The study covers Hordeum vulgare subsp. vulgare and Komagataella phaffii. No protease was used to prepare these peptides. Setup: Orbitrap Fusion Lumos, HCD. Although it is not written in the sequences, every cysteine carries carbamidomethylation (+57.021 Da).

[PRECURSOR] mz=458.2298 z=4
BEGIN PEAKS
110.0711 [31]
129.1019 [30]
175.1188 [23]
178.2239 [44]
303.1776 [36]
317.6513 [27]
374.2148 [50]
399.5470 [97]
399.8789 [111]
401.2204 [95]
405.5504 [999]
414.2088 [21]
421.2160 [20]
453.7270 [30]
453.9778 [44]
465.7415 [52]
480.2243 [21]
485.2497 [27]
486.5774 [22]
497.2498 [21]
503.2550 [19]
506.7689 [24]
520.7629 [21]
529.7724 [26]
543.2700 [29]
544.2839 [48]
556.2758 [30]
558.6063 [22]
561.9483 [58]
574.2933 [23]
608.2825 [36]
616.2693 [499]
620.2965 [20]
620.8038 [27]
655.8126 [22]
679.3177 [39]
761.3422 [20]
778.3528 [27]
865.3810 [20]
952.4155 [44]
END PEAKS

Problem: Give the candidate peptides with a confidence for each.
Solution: [Acetyl]-SSRQDQREARAEAGAR [99%]

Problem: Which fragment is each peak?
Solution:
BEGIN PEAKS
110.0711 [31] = n/a
129.1019 [30] = n/a
175.1188 [23] = y1
178.2239 [44] = n/a
303.1776 [36] = y3
317.6513 [27] = n/a
374.2148 [50] = y4
399.5470 [97] = n/a
399.8789 [111] = n/a
401.2204 [95] = y8++
405.5504 [999] = y11+++
414.2088 [21] = int(QRE)
421.2160 [20] = n/a
453.7270 [30] = prec-H2O++++
453.9778 [44] = prec-NH3++++
465.7415 [52] = y9++
480.2243 [21] = n/a
485.2497 [27] = y5-H2O
486.5774 [22] = y13+++
497.2498 [21] = n/a
503.2550 [19] = y5
506.7689 [24] = n/a
520.7629 [21] = n/a
529.7724 [26] = n/a
543.2700 [29] = n/a
544.2839 [48] = n/a
556.2758 [30] = n/a
558.6063 [22] = n/a
561.9483 [58] = n/a
574.2933 [23] = y6
608.2825 [36] = n/a
616.2693 [499] = b5
620.2965 [20] = b10-NH3++
620.8038 [27] = b10-NH3++ isotope
655.8126 [22] = b11-NH3++
679.3177 [39] = n/a
761.3422 [20] = n/a
778.3528 [27] = n/a
865.3810 [20] = n/a
952.4155 [44] = n/a
END PEAKS

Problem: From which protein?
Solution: Predicted protein (LOC123446525, F2ECH4, Hordeum vulgare), residues 2 to 17.

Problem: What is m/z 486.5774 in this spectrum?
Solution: The identity of the m/z 486.5774 peak is y13+++: the last 13 residues (QDQREARAEAGAR), charge 3+.